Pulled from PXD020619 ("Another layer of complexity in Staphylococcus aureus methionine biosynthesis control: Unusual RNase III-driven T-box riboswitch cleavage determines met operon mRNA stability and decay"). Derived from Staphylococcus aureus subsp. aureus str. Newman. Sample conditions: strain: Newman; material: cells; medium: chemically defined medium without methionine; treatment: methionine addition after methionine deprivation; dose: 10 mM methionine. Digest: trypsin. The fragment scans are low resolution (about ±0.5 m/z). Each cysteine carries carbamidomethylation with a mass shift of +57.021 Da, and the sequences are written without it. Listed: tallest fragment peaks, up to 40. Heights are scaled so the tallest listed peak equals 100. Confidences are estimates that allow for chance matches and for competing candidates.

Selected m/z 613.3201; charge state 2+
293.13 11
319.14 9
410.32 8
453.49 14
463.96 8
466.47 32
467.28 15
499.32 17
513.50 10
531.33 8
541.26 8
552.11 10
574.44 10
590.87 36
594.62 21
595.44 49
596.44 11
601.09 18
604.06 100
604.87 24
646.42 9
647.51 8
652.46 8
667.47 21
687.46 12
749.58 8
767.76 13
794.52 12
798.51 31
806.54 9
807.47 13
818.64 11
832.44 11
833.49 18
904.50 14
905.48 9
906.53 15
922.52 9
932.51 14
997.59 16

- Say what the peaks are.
  y4 453.49
y6 +DV 667.47
y7 +M 798.51
y8^2 +Q 463.96
y9 +A 997.59
y9^2 499.32
b4-H2O 410.32
b5-H2O 541.26
precursor-H2O^2 604.06

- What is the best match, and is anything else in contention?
  * EVAQMDVQGIK(+8), secure

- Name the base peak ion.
  The signal at m/z 604.06 corresponds to precursor-H2O^2, namely the whole peptide after loss of water.